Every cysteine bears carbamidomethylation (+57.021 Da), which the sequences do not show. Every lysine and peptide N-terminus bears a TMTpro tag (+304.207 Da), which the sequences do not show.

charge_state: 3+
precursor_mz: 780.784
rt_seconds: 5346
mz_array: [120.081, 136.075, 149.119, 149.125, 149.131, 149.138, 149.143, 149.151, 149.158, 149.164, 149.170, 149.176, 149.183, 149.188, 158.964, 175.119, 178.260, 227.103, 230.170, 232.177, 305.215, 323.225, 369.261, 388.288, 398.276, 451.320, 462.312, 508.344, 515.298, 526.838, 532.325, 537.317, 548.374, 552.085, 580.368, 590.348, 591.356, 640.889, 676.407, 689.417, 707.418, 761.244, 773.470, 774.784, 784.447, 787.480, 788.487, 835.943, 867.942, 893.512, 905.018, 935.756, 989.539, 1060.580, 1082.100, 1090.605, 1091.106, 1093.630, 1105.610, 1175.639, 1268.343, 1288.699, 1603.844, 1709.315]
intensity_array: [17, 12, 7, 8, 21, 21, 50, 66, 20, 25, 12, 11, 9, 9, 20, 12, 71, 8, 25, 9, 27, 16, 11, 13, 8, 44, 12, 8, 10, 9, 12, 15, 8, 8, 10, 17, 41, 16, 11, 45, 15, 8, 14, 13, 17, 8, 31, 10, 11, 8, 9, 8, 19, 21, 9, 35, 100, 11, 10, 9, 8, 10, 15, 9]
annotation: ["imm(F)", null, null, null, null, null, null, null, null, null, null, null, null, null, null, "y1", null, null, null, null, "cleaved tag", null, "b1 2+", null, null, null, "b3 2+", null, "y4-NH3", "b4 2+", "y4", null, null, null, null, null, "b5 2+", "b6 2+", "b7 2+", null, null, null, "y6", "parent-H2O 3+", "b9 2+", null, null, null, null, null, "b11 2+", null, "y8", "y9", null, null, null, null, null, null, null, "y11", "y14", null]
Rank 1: KSVEEVASEIQPFLR
P(correct): 99%
Could also be: none
Modified residues: only the fixed ones; Chemical formula: C93[13C]14H176N22[15N]4O31; Calculated mass: 2339.3346 Da; Matched intensity: 25%; Bond coverage: 9 of 14; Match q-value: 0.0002; Organism: Mus musculus; Precursor neutral mass: 2339.330 Da

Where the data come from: Organism of origin: Mus musculus. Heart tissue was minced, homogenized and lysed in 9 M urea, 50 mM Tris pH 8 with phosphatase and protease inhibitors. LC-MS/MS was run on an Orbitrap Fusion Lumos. Recorded for this sample: material: heart. Enzyme used for proteolysis: trypsin. Precursors were fragmented using HCD; instrument: Orbitrap Fusion Lumos.